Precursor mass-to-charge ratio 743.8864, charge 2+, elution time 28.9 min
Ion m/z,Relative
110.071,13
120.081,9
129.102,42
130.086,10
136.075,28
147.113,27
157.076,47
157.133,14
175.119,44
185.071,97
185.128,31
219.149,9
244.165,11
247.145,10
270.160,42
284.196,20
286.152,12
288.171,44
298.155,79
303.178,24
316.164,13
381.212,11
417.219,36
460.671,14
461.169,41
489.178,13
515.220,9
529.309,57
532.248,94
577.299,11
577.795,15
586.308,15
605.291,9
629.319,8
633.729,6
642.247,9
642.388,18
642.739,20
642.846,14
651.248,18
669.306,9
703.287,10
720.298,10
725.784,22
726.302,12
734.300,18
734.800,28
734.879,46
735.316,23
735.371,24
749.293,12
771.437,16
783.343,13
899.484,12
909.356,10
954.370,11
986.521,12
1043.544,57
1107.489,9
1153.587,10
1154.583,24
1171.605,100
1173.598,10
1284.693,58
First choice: W[+15.9949]LQGSQELPREK
Confidence in the match: probable
Alternatives: none in contention
PTMs: oxidation on W1
Chemical formula: C65H103N19O21
Error: +0.4 ppm
Share of listed intensity explained: 45%
Bond coverage: 9 of 11
Order not shown by the fragments: P9-E11
Peak labels:
- y10, 1171.605
- b2-H2O, 298.155
- y11, 1284.693
- y9, 1043.544
- y4, 529.309
- precursor-H2O 2+, 734.879
- a2, 288.171
- y1-H2O, 129.102
- y1, 147.113
- precursor-NH3 2+, 735.371
- y10-NH3, 1154.583
- y5, 642.388
- y6, 771.437
- y10-NH3 2+, 577.795
- y10 2+, 586.308
- y11 2+, 642.846
- b2, 316.164
- y8, 986.521
- y7, 899.484
- int. RE, 286.152
- y10-H2O 2+, 577.299
- y1-NH3, 130.086
- y10-H2O, 1153.587

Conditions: Digestion protease: trypsin.